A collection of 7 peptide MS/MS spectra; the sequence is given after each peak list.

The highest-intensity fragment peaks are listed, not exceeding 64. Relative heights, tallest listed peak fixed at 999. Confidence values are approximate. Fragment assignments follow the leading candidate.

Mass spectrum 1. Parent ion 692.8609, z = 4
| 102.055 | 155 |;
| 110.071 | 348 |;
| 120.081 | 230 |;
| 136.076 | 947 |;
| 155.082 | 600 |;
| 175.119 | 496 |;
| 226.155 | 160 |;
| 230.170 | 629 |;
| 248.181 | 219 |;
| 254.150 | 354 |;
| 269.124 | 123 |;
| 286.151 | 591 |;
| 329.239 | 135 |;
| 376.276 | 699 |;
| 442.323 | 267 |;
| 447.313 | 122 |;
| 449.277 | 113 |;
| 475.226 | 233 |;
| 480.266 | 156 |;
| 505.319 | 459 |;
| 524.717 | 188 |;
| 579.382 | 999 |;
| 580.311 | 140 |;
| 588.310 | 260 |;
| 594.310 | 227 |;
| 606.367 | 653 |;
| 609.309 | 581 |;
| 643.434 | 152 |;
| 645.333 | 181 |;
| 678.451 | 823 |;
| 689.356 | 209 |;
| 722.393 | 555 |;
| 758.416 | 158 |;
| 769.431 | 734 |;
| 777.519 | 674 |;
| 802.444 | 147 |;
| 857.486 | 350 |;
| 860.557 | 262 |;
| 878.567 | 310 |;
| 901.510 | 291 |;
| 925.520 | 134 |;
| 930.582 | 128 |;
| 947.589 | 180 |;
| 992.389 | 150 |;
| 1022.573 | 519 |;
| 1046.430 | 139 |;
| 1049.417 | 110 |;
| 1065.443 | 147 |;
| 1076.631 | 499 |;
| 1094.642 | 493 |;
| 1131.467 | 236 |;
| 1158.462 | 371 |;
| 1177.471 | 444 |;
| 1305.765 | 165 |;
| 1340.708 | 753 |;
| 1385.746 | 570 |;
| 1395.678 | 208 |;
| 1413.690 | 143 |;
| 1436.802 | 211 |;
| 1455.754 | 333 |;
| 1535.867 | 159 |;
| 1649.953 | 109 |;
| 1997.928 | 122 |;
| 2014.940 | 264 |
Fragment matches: 376.276 y1 +K[TMT6plex], 505.319 y2 +E, 606.367 y3 +T, 769.431 y4 +Y, 925.520 y6 +GV, 1022.573 y7 +P, 329.239 b1 +[TMT6plex]-V, 442.323 b2 +I, 579.382 b3 +H, 678.451 b4 +V, 777.519 b5 +V, 878.567 b6 +T, 1094.642 b8 +SE, 1340.708 b10 +MD, 860.557 b6-H2O, 947.589 b7-H2O, 1076.631 b8-H2O, 155.082 int. PG, 254.150 int. PGV, 102.055 immonium E, 110.071 immonium H, 136.076 immonium Y, 230.170 cleaved tag
Sequence: [TMT6plex]-VIHVVTSEMDNYEPGVYTEK[TMT6plex]
ID confidence: 0.99
Lower-ranked matches: -

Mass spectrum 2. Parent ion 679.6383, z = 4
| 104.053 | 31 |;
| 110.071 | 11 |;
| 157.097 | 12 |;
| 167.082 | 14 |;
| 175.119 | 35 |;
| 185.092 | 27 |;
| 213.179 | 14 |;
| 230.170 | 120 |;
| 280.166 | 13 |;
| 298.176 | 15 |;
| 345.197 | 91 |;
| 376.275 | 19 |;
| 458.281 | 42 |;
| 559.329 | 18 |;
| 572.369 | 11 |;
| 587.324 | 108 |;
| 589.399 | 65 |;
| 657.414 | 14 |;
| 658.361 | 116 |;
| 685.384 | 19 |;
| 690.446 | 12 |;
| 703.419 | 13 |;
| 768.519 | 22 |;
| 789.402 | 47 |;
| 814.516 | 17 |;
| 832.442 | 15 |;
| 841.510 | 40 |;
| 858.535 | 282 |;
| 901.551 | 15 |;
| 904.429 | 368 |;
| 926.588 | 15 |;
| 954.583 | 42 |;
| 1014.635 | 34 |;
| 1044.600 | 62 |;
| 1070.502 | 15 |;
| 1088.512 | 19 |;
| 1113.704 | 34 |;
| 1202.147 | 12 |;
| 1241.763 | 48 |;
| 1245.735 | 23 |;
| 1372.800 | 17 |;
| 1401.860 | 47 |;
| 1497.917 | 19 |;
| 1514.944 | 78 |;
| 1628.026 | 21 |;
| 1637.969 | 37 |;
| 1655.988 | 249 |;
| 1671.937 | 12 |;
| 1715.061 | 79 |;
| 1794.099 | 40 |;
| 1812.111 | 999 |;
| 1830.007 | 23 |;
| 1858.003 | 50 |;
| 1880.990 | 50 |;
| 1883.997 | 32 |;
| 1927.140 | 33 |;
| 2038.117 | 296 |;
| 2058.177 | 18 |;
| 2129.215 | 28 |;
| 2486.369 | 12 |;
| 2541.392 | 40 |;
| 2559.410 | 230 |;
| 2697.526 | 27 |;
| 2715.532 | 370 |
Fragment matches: 175.119 y1 +R, 589.399 y3 +GK[TMT6plex], 690.446 y4 +T, 858.535 y6 +PA, 1044.600 y8 +GE, 1401.860 y9 +K[TMT6plex], 1514.944 y10 +L, 1628.026 y11 +I, 814.516 y11^2, 1715.061 y12 +S, 1812.111 y13 +P, 1927.140 y14 +D, 2058.177 y15 +M, 2129.215 y16 +A, 345.197 b1 +[TMT6plex]-D, 458.281 b2 +I, 587.324 b3 +E, 658.361 b4 +A, 789.402 b5 +M, 904.429 b6 +D, 1088.512 b8 +PS, 1671.937 b11 +ILK[TMT6plex], 1858.003 b13 +GE, 572.369 y3-NH3, 841.510 y6-NH3, 1497.917 y10-NH3, 1794.099 y13-H2O, 1070.502 b8-H2O, 559.329 a3, 1830.007 a13, 2715.532 prec, 157.097 int. PS-CO, 167.082 int. PS-H2O, 185.092 int. PS, 280.166 int. PSI-H2O, 298.176 int. PSI, 657.414 int. LK[TMT6plex]GE, 768.519 int. PSILK[TMT6plex], 104.053 immonium M, 230.170 cleaved tag
Sequence: [TMT6plex]-DIEAMDPSILK[TMT6plex]GEPATGK[TMT6plex]R
ID confidence: 0.99
Lower-ranked matches: -

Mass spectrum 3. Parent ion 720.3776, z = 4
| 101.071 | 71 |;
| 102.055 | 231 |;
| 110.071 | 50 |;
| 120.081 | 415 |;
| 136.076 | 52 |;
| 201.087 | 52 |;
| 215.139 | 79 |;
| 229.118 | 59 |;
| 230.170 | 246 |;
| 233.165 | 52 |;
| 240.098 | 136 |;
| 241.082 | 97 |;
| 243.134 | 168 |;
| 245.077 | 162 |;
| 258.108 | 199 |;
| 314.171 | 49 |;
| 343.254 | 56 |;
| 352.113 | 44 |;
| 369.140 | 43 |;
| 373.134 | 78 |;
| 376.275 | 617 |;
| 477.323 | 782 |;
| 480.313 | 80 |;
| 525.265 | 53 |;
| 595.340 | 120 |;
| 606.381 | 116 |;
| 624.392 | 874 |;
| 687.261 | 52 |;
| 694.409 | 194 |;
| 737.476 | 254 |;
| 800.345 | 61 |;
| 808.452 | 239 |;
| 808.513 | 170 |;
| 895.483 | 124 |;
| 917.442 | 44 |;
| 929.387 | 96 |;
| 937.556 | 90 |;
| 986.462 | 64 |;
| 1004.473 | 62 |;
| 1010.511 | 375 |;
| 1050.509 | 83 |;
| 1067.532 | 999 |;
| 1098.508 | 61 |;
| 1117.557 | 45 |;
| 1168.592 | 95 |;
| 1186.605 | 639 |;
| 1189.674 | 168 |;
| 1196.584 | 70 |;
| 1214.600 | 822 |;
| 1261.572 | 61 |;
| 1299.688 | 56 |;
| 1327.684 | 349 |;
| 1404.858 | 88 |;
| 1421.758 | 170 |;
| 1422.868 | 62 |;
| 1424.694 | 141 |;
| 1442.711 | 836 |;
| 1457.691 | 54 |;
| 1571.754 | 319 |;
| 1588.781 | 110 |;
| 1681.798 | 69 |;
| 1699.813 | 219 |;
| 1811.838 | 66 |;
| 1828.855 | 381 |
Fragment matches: 376.275 y1 +K[TMT6plex], 477.323 y2 +T, 624.392 y3 +F, 737.476 y4 +L, 808.513 y5 +A, 937.556 y6 +E, 343.254 b1 +[TMT6plex]-L, 480.313 b2 +H, 595.340 b3 +D, 694.409 b4 +V, 808.452 b5 +N, 895.483 b6 +S, 1010.511 b7 +D, 1067.532 b8 +G, 1214.600 b9 +F, 1327.684 b10 +L, 1442.711 b11 +D, 1571.754 b12 +E, 1699.813 b13 +Q, 1828.855 b14 +E, 606.381 y3-H2O, 1050.509 b8-NH3, 525.265 b8-H2O^2, 1196.584 b9-H2O, 1424.694 b11-H2O, 1681.798 b13-H2O, 1811.838 b14-NH3, 1186.605 a9, 1299.688 a10, 201.087 int. EA, 215.139 int. EL-CO, 229.118 int. LD, 240.098 int. EQ-H2O, 243.134 int. EL, 245.077 int. DE, 258.108 int. EQ, 314.171 int. LEA, 373.134 int. DEQ, 101.071 immonium Q, 102.055 immonium E, 110.071 immonium H, 120.081 immonium F, 230.170 cleaved tag
Sequence: [TMT6plex]-LHDVNSDGFLDEQELEALFTK[TMT6plex]
ID confidence: 0.99
Lower-ranked matches: -

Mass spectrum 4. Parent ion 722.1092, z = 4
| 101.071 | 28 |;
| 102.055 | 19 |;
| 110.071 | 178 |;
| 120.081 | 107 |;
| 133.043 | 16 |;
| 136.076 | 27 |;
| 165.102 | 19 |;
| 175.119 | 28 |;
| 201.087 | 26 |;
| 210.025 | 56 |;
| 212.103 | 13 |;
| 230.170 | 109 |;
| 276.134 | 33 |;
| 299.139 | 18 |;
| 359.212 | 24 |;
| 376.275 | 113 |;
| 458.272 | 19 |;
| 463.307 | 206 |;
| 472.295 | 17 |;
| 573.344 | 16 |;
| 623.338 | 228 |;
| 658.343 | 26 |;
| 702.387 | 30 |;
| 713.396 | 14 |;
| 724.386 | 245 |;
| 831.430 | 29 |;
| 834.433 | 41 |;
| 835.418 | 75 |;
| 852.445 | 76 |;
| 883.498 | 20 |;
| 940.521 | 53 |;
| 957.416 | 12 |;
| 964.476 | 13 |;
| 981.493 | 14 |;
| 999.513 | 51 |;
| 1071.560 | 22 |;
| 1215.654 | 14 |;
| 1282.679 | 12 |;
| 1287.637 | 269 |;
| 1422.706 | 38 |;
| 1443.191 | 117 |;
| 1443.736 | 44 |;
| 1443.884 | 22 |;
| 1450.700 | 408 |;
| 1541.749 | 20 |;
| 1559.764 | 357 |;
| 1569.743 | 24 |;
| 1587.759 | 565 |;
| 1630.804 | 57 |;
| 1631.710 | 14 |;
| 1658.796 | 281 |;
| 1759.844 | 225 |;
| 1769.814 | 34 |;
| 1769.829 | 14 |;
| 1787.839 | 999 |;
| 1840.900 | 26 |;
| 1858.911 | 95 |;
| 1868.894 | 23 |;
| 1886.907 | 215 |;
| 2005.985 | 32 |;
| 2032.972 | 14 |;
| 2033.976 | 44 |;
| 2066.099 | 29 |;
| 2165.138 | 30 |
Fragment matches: 376.275 y1 +K[TMT6plex], 463.307 y2 +S, 623.338 y3 +C[Carbamidomethyl], 724.386 y4 +T, 852.445 y5 +Q, 999.513 y6 +F, 359.212 b1 +[TMT6plex]-E, 472.295 b2 +L, 573.344 b3 +T, 702.387 b4 +E, 831.430 b5 +E, 1287.637 b9, 1450.700 b10 +Y, 1587.759 b11 +H, 1658.796 b12 +A, 1787.839 b13 +E, 1886.907 b14 +V, 2033.976 b15 +F, 834.433 y5-H2O, 835.418 y5-NH3, 981.493 y6-H2O, 1569.743 b11-H2O, 1769.829 b13-H2O, 1868.894 b14-H2O, 1422.706 a10, 1559.764 a11, 1630.804 a12, 1759.844 a13, 1858.911 a14, 2005.985 a15, 201.087 int. AE, 276.134 int. FQ, 101.071 immonium Q, 102.055 immonium E, 110.071 immonium H, 120.081 immonium F, 133.043 immonium C(cam), 136.076 immonium Y, 230.170 cleaved tag
Sequence: [TMT6plex]-ELTEEQGRDYHAEVFQTC[Carbamidomethyl]SK[TMT6plex]
ID confidence: 0.99
Lower-ranked matches: -

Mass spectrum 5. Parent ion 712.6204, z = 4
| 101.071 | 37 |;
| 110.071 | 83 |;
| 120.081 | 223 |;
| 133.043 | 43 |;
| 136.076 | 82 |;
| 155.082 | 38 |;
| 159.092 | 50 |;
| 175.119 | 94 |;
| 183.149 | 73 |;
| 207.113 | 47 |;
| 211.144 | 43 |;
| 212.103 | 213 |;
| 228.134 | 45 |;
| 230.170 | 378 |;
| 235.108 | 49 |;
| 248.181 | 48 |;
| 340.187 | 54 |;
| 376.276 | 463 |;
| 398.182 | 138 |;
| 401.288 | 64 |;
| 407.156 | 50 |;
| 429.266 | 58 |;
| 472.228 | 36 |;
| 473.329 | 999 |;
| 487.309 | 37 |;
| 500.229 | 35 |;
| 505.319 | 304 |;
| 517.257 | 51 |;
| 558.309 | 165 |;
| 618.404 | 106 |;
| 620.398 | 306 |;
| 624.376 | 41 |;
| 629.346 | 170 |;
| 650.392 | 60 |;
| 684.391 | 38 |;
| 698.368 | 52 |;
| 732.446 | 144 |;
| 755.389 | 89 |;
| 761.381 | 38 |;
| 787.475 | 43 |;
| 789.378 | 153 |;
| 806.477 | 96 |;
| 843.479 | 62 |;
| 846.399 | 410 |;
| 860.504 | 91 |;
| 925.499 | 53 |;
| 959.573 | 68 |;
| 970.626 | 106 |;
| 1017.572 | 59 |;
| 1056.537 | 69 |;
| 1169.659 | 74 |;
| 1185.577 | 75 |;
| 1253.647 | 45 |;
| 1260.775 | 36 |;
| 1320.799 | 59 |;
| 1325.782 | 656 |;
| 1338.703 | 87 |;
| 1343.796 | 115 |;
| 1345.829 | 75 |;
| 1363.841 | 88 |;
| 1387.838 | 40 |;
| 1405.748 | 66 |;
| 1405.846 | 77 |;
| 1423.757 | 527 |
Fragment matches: 376.276 y1 +K[TMT6plex], 505.319 y2 +E, 618.404 y3 +L, 732.446 y4 +N, 860.504 y5 +Q, 959.573 y6 +V, 429.266 b2 +[TMT6plex]-AQ, 558.309 b3 +E, 629.346 b4 +A, 789.378 b5 +C[Carbamidomethyl], 846.399 b6 +G, 1056.537 b8 +PL, 1185.577 b9 +E, 487.309 y2-H2O, 843.479 y5-NH3, 761.381 a5, 340.187 int. PLE, 101.071 immonium Q, 133.043 immonium C(cam), 230.170 cleaved tag
Sequence: [TMT6plex]-AQEAC[Carbamidomethyl]GPLEMDSALSVVQNLEK[TMT6plex]
ID confidence: 0.99
Lower-ranked matches: -

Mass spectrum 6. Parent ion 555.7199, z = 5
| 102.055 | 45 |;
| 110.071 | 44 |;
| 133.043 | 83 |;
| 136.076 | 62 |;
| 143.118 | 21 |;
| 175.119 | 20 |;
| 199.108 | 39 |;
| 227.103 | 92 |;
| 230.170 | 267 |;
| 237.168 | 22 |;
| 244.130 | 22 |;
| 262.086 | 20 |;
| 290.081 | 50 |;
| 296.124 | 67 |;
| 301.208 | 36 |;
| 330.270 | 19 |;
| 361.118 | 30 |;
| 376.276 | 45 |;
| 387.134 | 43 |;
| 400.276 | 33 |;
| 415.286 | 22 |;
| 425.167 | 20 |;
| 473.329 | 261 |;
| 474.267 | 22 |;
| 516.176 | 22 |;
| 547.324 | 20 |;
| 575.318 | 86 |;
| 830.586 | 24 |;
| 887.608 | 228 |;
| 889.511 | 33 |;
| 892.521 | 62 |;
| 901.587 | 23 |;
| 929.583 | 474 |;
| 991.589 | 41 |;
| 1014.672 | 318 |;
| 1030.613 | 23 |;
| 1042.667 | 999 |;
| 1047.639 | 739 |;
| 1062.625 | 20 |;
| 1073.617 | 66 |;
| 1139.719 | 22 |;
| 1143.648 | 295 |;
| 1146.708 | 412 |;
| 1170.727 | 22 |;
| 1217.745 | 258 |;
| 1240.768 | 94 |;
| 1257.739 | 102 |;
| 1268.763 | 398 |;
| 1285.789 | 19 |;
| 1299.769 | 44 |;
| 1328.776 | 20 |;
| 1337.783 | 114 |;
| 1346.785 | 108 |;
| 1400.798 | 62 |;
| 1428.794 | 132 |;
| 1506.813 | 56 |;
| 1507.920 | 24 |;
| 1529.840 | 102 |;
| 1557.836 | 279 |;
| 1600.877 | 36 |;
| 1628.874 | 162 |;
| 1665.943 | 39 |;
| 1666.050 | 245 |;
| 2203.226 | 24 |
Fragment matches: 376.276 y1 +K[TMT6plex], 473.329 y2 +P, 237.168 y2^2, 830.586 y3 +K[TMT6plex], 887.608 y4 +G, 1047.639 y5 +C[Carbamidomethyl], 1146.708 y6 +V, 1217.745 y7 +A, 1346.785 y8 +E, 1506.813 y9 +C[Carbamidomethyl], 301.208 b1 +[TMT6plex]-A, 400.276 b2 +V, 929.583 b5 +GDK[TMT6plex], 1042.667 b6 +L, 1139.719 b7 +P, 1268.763 b8 +E, 1428.794 b9 +C[Carbamidomethyl], 1557.836 b10 +E, 1628.874 b11 +A, 1030.613 y5-NH3, 1328.776 y8-H2O, 901.587 a5, 1014.672 a6, 1240.768 a8, 1400.798 a9, 1529.840 a10, 1600.877 a11, 199.108 int. PE-CO, 227.103 int. PE, 262.086 int. EC[Carbamidomethyl]-CO, 290.081 int. EC[Carbamidomethyl], 361.118 int. C[Carbamidomethyl]EA, 387.134 int. PEC[Carbamidomethyl], 415.286 int. GK[TMT6plex], 516.176 int. PEC[Carbamidomethyl]E, 575.318 int. C[Carbamidomethyl]GK[TMT6plex], 102.055 immonium E, 133.043 immonium C(cam), 230.170 cleaved tag
Sequence: [TMT6plex]-AVGDK[TMT6plex]LPEC[Carbamidomethyl]EAVC[Carbamidomethyl]GK[TMT6plex]PK[TMT6plex]
ID confidence: 0.99
Lower-ranked matches: -

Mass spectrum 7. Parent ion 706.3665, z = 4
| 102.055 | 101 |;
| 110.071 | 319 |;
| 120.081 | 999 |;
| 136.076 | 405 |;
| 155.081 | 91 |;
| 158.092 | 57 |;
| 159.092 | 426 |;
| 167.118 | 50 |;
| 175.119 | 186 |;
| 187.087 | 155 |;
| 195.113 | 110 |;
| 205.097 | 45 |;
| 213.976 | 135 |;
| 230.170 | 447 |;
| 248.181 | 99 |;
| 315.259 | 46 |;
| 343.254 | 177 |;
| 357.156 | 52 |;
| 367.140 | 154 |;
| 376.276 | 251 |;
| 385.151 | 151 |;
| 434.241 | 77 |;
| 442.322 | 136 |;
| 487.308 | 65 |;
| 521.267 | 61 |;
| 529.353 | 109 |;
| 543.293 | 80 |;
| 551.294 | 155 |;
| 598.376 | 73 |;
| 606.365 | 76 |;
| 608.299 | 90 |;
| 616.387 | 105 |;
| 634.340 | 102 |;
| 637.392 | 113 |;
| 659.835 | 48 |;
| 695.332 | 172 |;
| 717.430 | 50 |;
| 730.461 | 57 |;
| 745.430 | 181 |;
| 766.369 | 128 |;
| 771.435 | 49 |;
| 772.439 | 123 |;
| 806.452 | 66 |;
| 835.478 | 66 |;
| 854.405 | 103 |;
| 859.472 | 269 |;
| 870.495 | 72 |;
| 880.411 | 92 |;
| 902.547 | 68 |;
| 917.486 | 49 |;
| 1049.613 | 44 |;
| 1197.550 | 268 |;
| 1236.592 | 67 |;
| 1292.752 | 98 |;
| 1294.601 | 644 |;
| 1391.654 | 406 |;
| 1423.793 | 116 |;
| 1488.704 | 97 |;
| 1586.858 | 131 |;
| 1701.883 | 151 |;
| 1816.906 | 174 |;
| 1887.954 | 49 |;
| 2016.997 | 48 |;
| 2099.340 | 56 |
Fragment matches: 175.119 y1 +R, 551.294 y5, 806.452 y8 +VGV, 1292.752 y10 +K[TMT6plex]E, 1423.793 y11 +M, 1586.858 y12 +Y, 1701.883 y13 +D, 1816.906 y14 +D, 343.254 b1 +[TMT6plex]-L, 442.322 b2 +V, 529.353 b3 +S, 616.387 b4 +S, 745.430 b5 +E, 859.472 b6 +N, 1236.592 b9 +FDD, 1887.954 b12 +YMK[TMT6plex], 2016.997 b13 +E, 158.092 y1-NH3, 917.486 y9-H2O, 598.376 b4-H2O, 315.259 a1, 717.430 a5, 102.055 immonium E, 120.081 immonium F, 136.076 immonium Y, 230.170 cleaved tag
Sequence: [TMT6plex]-LVSSENFDDYMK[TMT6plex]EVGVGFATR
ID confidence: 0.99
Lower-ranked matches: -

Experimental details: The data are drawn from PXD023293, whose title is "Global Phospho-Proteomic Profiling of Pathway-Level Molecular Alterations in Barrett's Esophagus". The specimen is from Homo sapiens. Pilot study mapping proteome and phosphoproteome changes in Barrett's esophagus lesions versus paired adjacent normal squamous tissue and biopsies from non-Barrett's patients. Two cohorts of ten biopsies each (discovery, deeply fractionated; validation, shallow) were TMT-multiplexed, with phosphopeptide enrichment. Digestion enzyme: trypsin. Mass spectrometer: Q Exactive HF-X. Charge deconvolution was applied to those fragments whose charge was readable.